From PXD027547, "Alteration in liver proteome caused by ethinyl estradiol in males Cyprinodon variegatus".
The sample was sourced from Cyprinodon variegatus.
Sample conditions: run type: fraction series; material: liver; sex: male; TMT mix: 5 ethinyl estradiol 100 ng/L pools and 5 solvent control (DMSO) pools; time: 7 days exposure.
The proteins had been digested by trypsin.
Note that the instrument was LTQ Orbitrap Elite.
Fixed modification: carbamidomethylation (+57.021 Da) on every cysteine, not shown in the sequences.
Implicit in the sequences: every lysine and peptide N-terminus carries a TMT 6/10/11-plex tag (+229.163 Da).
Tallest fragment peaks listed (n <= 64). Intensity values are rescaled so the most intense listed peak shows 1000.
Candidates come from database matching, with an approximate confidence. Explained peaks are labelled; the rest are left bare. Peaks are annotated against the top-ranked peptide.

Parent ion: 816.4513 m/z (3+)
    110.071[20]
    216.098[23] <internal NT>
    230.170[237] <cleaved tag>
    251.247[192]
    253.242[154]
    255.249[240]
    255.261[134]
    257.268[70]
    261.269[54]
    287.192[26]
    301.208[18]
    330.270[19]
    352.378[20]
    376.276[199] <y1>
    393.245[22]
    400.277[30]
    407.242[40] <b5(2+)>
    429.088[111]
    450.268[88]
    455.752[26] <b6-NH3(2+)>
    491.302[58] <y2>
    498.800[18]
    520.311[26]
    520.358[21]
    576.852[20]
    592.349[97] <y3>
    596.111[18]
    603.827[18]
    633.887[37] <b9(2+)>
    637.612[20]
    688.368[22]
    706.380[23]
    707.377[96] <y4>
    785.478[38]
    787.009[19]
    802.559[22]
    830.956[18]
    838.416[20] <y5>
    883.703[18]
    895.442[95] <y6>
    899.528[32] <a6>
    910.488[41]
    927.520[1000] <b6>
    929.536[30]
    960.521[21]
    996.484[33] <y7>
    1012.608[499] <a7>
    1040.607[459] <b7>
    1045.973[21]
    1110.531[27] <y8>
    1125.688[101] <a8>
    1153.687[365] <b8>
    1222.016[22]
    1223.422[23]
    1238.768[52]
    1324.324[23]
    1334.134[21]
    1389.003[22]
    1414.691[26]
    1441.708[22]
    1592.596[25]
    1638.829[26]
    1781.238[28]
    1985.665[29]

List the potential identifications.
RLENANILIANTGMDTDK 99%